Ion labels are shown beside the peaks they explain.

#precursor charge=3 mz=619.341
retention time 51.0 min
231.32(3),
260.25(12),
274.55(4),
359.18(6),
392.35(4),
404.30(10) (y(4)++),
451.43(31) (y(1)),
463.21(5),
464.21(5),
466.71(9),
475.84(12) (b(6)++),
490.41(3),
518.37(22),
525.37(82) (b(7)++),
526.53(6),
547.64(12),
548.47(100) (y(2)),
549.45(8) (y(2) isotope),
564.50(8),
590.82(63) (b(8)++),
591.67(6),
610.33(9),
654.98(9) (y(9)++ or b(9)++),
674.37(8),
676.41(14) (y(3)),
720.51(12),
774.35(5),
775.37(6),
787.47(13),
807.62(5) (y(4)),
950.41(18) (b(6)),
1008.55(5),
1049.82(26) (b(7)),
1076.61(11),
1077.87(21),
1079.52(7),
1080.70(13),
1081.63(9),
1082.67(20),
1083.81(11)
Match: [+304.2071]-ENTDSVVMQPK[+304.2071], confident
Bond coverage: 5 of 10
Protein match: CCAAT/enhancer-binding protein zeta (CEBPZ, Q03701)

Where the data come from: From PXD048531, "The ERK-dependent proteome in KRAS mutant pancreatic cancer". The analysed material came from Homo sapiens. Urea lysis, reduction/alkylation, LysC/trypsin digestion, TMTpro 16-plex labelling, high-pH RP fractionation (24 proteome fractions; Fe-NTA then TiO2 phosphoenrichment), nanoLC C18 120 min on Orbitrap Fusion Lumos, SPS-MS3 for proteome, HCD MS2 for phosphoproteome. Protease: trypsin. MS2 spectra: CID, acquired on Orbitrap Fusion Lumos. MS2 resolution: low (0.5 m/z tolerance).